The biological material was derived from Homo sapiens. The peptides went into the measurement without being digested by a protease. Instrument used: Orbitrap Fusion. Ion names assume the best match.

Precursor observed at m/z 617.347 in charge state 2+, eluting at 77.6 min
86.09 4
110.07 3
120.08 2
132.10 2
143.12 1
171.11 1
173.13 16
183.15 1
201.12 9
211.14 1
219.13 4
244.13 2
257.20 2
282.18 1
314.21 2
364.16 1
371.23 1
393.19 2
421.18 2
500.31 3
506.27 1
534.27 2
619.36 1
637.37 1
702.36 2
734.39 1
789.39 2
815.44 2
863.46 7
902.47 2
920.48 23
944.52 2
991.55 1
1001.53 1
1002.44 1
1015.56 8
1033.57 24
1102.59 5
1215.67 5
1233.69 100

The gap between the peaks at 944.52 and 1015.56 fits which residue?
The step is 71.04; alanine (A) has residue mass 71.04 and matches it.

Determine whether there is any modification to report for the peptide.
No, there is none to report.

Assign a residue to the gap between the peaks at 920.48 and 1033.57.
Measured gap 113.09 versus residue mass 113.08: a match to leucine or isoleucine (L/I).

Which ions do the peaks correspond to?
132.10 y1 | 219.13 y2 | 500.31 y5 | 637.37 y6 | 863.46 y8 | 920.48 y9 | 1033.57 y10 | 201.12 b2 | 314.21 b3 | 371.23 b4 | 734.39 b7 | 944.52 b9 | 1015.56 b10 | 1102.59 b11 | 619.36 y6-H2O | 902.47 y9-H2O | 173.13 a2 | 1233.69 precursor | 143.12 LG-CO internal | 171.11 LG internal | 183.15 PL-CO internal | 211.14 PL internal | 282.18 PLA internal | 364.16 PEH internal | 421.18 GPEH internal | 86.09 imm(L/I) | 110.07 imm(H)

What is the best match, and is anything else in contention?
SLLGPEHPLASL (almost certain)

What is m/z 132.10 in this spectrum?
You are looking at y1 at m/z 132.10, which corresponds to the last residue (L), charge 1+.

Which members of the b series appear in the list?
b2, b3, b4, b7, b9, b10 and b11.

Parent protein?
Constitutive coactivator of PPAR-gamma-like protein 1 (FAM120A, Q9NZB2), residues 256 to 267 (shared; other genes: 1).